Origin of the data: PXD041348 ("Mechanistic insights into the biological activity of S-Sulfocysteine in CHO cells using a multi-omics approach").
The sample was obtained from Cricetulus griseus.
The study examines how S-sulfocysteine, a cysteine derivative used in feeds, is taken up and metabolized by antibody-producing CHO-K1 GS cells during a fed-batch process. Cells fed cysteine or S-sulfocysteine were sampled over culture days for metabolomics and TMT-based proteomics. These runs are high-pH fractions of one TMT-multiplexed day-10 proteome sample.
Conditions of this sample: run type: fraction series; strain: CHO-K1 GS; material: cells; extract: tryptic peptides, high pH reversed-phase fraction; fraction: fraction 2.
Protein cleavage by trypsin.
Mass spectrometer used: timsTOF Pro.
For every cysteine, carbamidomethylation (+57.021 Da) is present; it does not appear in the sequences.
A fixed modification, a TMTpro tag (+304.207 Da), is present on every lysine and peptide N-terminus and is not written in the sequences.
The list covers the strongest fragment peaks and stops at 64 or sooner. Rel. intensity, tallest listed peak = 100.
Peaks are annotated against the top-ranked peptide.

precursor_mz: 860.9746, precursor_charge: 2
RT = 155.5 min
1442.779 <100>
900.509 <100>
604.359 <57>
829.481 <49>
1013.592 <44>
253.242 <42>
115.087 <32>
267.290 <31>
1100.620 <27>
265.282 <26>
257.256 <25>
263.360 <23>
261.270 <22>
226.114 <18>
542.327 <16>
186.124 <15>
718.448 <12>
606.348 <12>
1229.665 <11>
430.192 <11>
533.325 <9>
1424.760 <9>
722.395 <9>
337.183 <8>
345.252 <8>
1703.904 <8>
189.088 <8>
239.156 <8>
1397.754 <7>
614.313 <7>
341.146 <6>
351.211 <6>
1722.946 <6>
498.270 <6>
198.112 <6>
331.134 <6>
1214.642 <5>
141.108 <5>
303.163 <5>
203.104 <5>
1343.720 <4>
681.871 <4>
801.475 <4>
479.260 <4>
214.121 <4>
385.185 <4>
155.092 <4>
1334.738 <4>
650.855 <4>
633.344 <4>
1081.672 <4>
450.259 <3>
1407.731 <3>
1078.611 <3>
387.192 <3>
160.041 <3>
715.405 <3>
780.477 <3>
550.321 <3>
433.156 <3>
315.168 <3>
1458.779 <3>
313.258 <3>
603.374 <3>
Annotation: b2 (533.33), b3 (604.36), b5 (829.48), b6 (900.51), b7 (1013.59), b8 (1100.62), b9 (1229.67), b10 (1343.72), b11 (1442.78), b11-H2O (1424.76), a5 (801.48), int SENV (430.19)
Likeliest peptide: VEAPQALSENVLF - confident
Modifications: only the fixed ones
Chemical formula: C72[13C]7H126N16[15N]2O24
Calculated mass: 1719.9368 Da
Explained intensity: 48%
Bonds covered: 9 of 12
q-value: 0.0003
Neutral mass: 1719.935 Da
Cleavage: one end was not made by the enzyme